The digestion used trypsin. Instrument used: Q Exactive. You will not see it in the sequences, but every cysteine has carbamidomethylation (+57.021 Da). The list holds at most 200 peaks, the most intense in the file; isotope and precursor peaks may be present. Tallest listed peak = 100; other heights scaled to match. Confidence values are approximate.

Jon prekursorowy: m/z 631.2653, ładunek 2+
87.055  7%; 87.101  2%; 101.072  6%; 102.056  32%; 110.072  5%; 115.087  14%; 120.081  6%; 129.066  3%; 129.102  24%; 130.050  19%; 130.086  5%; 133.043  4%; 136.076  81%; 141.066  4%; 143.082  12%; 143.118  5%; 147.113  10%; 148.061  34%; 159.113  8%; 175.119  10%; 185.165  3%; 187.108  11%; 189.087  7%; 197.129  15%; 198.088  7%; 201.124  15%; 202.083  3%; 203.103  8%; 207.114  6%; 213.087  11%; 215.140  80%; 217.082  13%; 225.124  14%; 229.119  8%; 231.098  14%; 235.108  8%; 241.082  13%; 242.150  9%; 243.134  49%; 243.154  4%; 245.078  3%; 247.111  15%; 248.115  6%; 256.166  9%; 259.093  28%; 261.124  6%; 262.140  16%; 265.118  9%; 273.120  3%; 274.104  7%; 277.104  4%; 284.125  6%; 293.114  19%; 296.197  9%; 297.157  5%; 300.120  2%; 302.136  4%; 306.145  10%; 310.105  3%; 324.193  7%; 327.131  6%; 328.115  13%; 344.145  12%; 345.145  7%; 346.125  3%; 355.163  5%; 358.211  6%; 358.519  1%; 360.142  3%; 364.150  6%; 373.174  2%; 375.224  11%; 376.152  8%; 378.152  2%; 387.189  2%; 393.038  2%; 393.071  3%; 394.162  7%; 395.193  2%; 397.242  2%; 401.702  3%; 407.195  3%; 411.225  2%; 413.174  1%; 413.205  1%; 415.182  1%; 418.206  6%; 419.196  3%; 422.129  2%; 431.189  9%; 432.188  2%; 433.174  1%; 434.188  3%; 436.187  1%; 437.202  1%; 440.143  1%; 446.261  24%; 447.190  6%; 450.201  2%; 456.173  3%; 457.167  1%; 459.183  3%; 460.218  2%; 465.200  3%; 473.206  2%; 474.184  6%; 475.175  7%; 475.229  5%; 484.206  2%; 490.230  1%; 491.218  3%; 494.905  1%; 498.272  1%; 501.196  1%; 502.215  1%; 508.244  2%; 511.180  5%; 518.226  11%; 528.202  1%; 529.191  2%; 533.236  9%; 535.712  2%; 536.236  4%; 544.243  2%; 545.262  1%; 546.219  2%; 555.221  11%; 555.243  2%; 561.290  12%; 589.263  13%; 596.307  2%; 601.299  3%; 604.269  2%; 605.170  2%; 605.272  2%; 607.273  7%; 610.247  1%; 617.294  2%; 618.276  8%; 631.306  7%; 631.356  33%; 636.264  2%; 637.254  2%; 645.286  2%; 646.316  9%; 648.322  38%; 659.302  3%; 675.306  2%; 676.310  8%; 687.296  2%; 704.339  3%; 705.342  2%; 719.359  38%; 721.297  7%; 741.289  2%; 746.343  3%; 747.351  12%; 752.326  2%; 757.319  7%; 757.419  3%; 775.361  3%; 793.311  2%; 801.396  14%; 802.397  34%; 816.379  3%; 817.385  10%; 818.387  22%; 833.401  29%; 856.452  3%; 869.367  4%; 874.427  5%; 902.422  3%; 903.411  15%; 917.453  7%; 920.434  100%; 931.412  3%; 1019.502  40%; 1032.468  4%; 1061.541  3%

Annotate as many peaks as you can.
y1 +E = 148.061 | y2 +E = 277.104 | y3 +T = 378.152 | b2 +AA = 143.082 | b3 +Y = 306.145 | b5 +ET = 536.236 | b6 +A = 607.273 | y1-H2O = 130.050 | y2-H2O = 259.093 | y3-H2O = 360.142 | y4-H2O = 474.184 | y5-H2O = 637.254 | b5-H2O = 518.226 | b6-H2O = 589.263 | b7-H2O = 752.326 | a2 = 115.087 | a5 = 508.244 | imm N = 87.055 | imm E = 102.056 | imm Y = 136.076

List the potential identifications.
- AAYETAYNTEE, 99%
Probable co-eluting peptide: ELVSNASDALDK, 2+, precursor 631.32. Ions: y1 = 147.113 | b2 = 243.134 | y2 = 262.140 | y3 = 375.224 | y4 = 446.261 | y5 = 561.290 | y6 = 648.322 | y7 = 719.359 | b8 = 816.379 | y8 = 833.401 | y9 = 920.434 | y10 = 1019.502